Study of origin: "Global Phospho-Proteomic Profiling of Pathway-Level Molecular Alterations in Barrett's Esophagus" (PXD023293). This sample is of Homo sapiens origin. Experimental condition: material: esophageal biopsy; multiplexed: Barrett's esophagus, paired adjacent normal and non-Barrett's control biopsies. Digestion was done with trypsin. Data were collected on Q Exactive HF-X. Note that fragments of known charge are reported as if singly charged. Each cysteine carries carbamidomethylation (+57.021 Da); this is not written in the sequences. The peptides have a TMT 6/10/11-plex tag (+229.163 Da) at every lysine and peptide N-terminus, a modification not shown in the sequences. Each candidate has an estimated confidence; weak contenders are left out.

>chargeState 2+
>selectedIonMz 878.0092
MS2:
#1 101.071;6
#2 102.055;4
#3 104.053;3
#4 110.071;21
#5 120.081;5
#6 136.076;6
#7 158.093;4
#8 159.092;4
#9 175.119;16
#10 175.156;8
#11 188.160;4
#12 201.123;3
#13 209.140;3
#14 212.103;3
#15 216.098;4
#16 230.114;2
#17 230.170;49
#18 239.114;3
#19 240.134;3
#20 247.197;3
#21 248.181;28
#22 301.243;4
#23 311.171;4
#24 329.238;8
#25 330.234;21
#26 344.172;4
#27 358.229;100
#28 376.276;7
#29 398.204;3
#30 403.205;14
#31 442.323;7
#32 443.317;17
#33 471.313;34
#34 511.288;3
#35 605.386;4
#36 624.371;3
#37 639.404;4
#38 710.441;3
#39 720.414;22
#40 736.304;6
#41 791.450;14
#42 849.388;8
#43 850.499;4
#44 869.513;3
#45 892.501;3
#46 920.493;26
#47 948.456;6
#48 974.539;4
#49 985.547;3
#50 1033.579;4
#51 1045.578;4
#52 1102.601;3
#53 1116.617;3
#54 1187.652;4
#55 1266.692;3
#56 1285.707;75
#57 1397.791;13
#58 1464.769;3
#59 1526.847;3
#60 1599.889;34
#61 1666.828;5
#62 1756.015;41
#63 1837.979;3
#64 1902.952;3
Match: QIPAAASLIQTAWR
Posterior probability: 0.99
Elemental formula: C77[13C]4H132N21[15N]O21 | Calculated monoisotopic mass: 1754.0042 Da | Share of listed intensity explained: 44% | Source protein: Potassium voltage-gated channel subfamily KQT member 1 (KCNQ1, P51787) | Species: Homo sapiens | Neutral mass: 1754.004 Da | Order not fixed by the main ion series: S7-W13
Identified fragments: 101.071 (imm. Q) | 158.093 (y1-NH3) | 159.092 (imm. W) | 175.119 (y1) | 212.103 (AAS-H2O internal) | 230.114 (AAS internal) | 230.170 (intact tag) | 240.134 (PAA internal) | 311.171 (PAAA internal) | 330.234 (a1) | 344.172 (y2-NH3) | 358.229 (b1) | 398.204 (PAAAS internal) | 443.317 (a2) | 471.313 (b2) | 511.288 (PAAASL internal) | 639.404 (b4) | 710.441 (b5) | 850.499 (b7-H2O) | 974.539 (y8) | 1045.578 (y9) | 1116.617 (y10) | 1187.652 (y11) | 1266.692 (y12-H2O) | 1397.791 (y13)